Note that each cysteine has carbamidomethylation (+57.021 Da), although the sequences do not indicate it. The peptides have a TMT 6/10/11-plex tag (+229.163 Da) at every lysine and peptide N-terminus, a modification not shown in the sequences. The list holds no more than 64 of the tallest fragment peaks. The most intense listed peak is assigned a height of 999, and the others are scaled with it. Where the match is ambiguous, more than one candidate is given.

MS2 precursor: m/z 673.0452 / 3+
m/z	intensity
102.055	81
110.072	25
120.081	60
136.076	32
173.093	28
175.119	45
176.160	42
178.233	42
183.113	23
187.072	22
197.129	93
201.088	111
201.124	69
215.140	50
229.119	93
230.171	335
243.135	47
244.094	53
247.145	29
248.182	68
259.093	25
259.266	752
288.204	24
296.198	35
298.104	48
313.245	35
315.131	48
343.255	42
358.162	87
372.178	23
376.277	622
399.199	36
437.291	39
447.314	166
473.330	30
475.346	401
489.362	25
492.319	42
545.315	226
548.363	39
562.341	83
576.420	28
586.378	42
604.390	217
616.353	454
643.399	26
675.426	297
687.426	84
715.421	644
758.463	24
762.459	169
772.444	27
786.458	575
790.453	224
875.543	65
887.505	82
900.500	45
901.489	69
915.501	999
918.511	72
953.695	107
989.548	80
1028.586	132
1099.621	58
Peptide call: LSDAVAELAQDAEVK (confidence 0.99)
Modified residues: only the fixed ones
Molecular formula: C82[13C]8H151N19[15N]2O30
Calculated mass: 2016.1145 Da
Mass error: -0.4 ppm
Share of listed intensity explained: 73%
Cleavages seen: 13 of 14
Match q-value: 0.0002
Taxon: Bacillus subtilis
Measured neutral mass: 2016.114 Da
Labelled peaks:
102.055	81	imm E
110.072	25	n/a
120.081	60	n/a
136.076	32	n/a
173.093	28	int(AE-CO)
175.119	45	n/a
176.160	42	n/a
178.233	42	n/a
183.113	23	n/a
187.072	22	int(DA)
197.129	93	n/a
201.088	111	int(AE)
201.124	69	int(EV-CO)
215.140	50	int(EL-CO)
229.119	93	int(EV)
230.171	335	whole tag
243.135	47	int(EL)
244.094	53	int(QD)
247.145	29	n/a
248.182	68	n/a
259.093	25	n/a
259.266	752	n/a
288.204	24	n/a
296.198	35	n/a
298.104	48	n/a
313.245	35	n/a
315.131	48	int(AQD)
343.255	42	b1
358.162	87	n/a
372.178	23	n/a
376.277	622	y1
399.199	36	n/a
437.291	39	n/a
447.314	166	n/a
473.330	30	n/a
475.346	401	y2
489.362	25	n/a
492.319	42	n/a
545.315	226	b3
548.363	39	n/a
562.341	83	n/a
576.420	28	n/a
586.378	42	y3-H2O
604.390	217	y3
616.353	454	b4
643.399	26	n/a
675.426	297	y4
687.426	84	a5
715.421	644	b5
758.463	24	a6
762.459	169	n/a
772.444	27	y5-H2O
786.458	575	b6
790.453	224	y5
875.543	65	n/a
887.505	82	a7
900.500	45	y6-H2O
901.489	69	y6-NH3
915.501	999	b7
918.511	72	y6
953.695	107	n/a
989.548	80	y7
1028.586	132	b8
1099.621	58	b9

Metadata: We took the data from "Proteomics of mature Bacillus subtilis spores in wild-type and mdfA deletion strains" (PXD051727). Taxonomy: Bacillus subtilis PY79. Digested with trypsin. What were the spectra measured on? Orbitrap Fusion.